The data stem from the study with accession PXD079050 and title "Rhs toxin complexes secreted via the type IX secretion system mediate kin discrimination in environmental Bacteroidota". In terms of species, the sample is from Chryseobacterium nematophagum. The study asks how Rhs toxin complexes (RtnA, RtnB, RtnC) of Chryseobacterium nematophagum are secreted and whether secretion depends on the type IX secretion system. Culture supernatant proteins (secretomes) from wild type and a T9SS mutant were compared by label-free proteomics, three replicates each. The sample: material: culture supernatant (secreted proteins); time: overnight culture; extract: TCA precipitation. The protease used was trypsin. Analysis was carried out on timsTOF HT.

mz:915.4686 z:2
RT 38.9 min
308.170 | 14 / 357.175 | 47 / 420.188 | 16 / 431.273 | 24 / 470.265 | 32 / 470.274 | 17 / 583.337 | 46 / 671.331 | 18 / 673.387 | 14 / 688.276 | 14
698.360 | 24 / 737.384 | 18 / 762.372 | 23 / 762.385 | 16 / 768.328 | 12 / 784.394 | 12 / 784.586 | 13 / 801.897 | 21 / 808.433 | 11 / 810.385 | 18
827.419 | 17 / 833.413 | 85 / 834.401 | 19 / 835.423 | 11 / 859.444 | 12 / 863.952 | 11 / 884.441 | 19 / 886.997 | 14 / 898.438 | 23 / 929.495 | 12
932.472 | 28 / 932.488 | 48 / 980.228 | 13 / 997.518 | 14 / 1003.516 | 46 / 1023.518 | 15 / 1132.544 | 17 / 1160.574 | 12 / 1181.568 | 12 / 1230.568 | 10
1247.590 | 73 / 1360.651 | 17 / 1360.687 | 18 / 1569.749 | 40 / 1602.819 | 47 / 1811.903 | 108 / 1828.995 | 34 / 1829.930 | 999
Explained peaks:
precursor: 1829.930
y7: 833.413
y11: 1247.590
b3: 357.175
y14: 1602.819
b5: 583.337
y9: 1003.516
b4: 470.265
y8: 932.472
y3: 431.273
b6: 698.360
y6: 762.372
b8: 898.438
y14^2+: 801.897
y12: 1360.687
b7-17: 810.385
y13^2+: 737.384
y10: 1132.544
b7: 827.419
b9: 997.518
y11-17: 1230.568
Best candidate: NLELIDEAVATDDQRK - high
Calculated mass: 1828.9167 Da; Error: +3.3 ppm; Intensity explained: 75%; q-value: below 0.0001; Measured neutral mass: 1828.923 Da